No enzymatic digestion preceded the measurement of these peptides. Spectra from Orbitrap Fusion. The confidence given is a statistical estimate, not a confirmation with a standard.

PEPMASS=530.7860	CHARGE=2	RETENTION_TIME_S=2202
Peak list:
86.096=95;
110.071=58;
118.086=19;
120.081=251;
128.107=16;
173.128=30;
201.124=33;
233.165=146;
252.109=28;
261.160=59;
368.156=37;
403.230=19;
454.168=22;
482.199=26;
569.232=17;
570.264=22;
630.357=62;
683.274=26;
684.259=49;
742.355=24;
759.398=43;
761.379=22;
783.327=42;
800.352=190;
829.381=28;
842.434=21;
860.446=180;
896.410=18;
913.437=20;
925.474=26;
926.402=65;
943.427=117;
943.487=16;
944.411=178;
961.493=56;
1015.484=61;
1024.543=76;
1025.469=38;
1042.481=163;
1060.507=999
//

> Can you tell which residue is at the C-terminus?
It is valine (V).

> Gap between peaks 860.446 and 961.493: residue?
Spacing 101.047 -> threonine (T), residue mass 101.048.

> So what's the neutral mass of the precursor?
Evaluating 2 × (m/z − 1.00728) gives 1059.557 Da.

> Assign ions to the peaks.
86.10 (immonium L/I), 118.09 (y1+), 173.13 (a2+), 201.12 (b2+), 403.23 (y3+), 630.36 (y5+), 759.40 (y6+), 842.43 (y7-H2O+), 860.45 (y7+), 925.47 (b8-H2O+), 943.49 (b8+), 961.49 (y8+)

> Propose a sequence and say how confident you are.
VTTENIERV
Confidence: 0.99
Likely co-fragmented peptide: FLTEHNSNV (2+, m/z 530.76): 261.16 (b2+), 570.26 (y5+), 742.36 (b6+), 800.35 (y7+), 829.38 (b7+), 913.44 (y8+), 943.43 (b8+)